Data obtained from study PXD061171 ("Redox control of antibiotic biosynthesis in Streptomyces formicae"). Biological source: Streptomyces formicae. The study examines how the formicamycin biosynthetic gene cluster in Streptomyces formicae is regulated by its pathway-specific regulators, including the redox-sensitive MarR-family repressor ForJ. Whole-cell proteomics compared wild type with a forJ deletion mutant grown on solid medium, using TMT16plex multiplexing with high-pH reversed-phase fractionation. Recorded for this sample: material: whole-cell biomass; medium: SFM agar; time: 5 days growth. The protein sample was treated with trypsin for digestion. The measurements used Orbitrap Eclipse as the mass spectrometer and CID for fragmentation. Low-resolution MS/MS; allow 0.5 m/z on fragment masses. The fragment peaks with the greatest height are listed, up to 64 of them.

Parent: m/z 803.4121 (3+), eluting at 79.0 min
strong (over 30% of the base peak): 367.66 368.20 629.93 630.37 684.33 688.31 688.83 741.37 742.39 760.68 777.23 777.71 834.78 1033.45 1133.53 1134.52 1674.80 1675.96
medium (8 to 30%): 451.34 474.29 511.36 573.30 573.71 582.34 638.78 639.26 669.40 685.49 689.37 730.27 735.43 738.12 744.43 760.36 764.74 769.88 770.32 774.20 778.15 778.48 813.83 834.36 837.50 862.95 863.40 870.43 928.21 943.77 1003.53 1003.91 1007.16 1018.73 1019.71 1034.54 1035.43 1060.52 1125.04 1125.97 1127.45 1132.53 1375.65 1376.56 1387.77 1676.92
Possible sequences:
* [+304.2071]-STGGPDAEGSLVYEGPLALDR | 90%
PTMs: a TMTpro tag on the N-terminus; Molecular formula: C98[13C]7H167N25[15N]2O37; Calculated mass: 2407.2192 Da; Share of listed intensity explained: 37%; Bonds covered: 10 of 20; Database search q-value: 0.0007; From protein: glycogen phosphorylase (KY5_5584, A0A291QG66); Position in protein: 824-844; Residues whose order the peaks leave open: S1-A7, E8-S10, P16-L17, D20-R21
Assignments: 474.29 y4 | 573.30 b10-H2O²⁺ | 582.34 b10²⁺ | 629.93 b11-H2O²⁺ | 639.26 b11²⁺ | 684.33 y6 | 688.83 b12²⁺ | 741.37 y7 | 742.39 y7 iso1 | 760.36 y14²⁺ | 770.32 b13²⁺ | 834.78 b14²⁺ | 863.40 b15²⁺ | 870.43 y8 | 1003.91 b18²⁺ | 1033.45 y9 | 1034.54 y9 iso1 | 1060.52 b19²⁺ | 1132.53 y10 | 1375.65 b12 | 1376.56 b12 iso1